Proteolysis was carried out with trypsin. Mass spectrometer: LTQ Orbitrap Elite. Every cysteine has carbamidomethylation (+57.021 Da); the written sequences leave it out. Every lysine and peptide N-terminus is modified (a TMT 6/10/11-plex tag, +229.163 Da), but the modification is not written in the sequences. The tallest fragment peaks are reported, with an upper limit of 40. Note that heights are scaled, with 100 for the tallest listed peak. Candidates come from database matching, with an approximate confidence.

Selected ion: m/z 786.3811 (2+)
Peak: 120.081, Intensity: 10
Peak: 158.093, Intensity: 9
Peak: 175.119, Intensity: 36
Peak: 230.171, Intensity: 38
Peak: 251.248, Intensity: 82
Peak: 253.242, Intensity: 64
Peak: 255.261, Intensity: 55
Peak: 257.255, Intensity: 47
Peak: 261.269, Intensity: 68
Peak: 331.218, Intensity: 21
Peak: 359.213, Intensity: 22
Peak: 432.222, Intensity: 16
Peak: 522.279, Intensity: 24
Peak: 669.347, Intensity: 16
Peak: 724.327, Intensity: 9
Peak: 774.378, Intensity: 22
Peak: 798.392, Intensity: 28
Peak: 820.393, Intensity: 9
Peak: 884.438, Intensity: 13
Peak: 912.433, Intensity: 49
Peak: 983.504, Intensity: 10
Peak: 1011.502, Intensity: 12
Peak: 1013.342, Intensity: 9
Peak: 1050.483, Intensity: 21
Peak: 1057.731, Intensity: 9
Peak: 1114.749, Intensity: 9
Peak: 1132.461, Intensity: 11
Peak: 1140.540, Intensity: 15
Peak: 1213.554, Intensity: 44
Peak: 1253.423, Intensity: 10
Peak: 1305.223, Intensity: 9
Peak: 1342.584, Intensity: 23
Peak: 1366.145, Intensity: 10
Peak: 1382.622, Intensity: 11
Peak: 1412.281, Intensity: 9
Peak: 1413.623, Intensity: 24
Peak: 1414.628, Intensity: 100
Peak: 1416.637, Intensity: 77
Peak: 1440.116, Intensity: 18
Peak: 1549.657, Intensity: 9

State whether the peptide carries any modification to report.
No modifications to list.

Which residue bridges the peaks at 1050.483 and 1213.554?
Spacing 163.071 -> tyrosine (Y), residue mass 163.063.

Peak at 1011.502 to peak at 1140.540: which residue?
The residue matching the gap of 129.038 is glutamate (E), residue mass 129.043.

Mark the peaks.
F immonium = 120.08, y1-17 = 158.09, y1 = 175.12, cleaved tag = 230.17, a1 = 331.22, b1 = 359.21, y3 = 432.22, b2 = 522.28, b3 = 669.35, y6 = 774.38, b4 = 798.39, a5 = 884.44, b5 = 912.43, a6 = 983.50, b6 = 1011.50, y8 = 1050.48, b7 = 1140.54, y9 = 1213.55

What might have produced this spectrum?
EYFENVEQER (confidence 0.99)